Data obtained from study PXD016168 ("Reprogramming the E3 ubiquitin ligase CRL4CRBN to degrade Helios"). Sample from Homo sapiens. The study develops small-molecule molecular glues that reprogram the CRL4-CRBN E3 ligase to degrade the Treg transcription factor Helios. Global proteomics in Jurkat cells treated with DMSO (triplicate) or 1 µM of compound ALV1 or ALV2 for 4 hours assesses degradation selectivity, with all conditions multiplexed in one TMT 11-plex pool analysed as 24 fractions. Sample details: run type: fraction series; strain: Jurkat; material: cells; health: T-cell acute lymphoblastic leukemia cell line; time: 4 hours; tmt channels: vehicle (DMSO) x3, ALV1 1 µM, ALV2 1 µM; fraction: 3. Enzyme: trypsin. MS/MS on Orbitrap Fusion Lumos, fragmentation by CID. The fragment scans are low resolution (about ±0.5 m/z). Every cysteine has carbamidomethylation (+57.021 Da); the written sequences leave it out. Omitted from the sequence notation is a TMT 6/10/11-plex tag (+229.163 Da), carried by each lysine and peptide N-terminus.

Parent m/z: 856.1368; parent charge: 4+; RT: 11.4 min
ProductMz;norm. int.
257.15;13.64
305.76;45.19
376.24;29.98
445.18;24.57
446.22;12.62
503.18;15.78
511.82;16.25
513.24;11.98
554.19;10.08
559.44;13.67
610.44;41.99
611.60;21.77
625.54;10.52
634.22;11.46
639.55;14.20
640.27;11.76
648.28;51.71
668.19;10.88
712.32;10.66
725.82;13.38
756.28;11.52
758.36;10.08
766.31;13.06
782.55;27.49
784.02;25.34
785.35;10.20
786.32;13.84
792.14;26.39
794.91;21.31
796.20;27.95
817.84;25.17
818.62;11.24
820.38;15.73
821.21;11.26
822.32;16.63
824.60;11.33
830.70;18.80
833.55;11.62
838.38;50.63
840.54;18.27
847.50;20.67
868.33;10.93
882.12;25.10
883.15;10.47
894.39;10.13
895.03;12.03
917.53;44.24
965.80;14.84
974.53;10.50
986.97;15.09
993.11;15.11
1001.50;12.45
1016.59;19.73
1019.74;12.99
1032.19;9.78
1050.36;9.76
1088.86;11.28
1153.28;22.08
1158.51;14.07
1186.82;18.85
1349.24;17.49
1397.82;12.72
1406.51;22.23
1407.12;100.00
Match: TDNAGD(-h2o)QHGGGGGGGGGAGAAGGGGGGENYDDPHK
Certainty: 0.55
Not ruled out: TD(-h2o)NAGDQHGGGGGGGGGAGAAGGGGGGENYDDPHK [0.20]; T(-h2o)DNAGDQHGGGGGGGGGAGAAGGGGGGENYDDPHK [0.10]; none of these [0.15]
Source protein: Heterogeneous nuclear ribonucleoprotein L (HNRNPL, P14866); Residues: 63-97; Observed mass: 3420.518 Da
Fragment matches (first sequence): 305.76 y3(2+); 917.53 b21(2+); 610.44 y3; 376.24 y1; 782.55 b17(2+); 817.84 b18(2+); 882.12 b20(2+); 1406.51 b32(2+); 1153.28 b28(2+); 611.60 y3 13C; 794.91 y14(2+); 1186.82 y27(2+); 830.70 y15(2+); 840.54 y5; 1349.24 b31(2+); 993.11 y33(3+); 986.97 y20(2+); 1158.51 y26(2+); 559.44 y7(2+); 1397.82 b32-18(2+); 513.24 y2; 1088.86 b27(2+); 974.53 b23(2+); 785.35 b6; 894.39 y17(2+); 1050.36 b8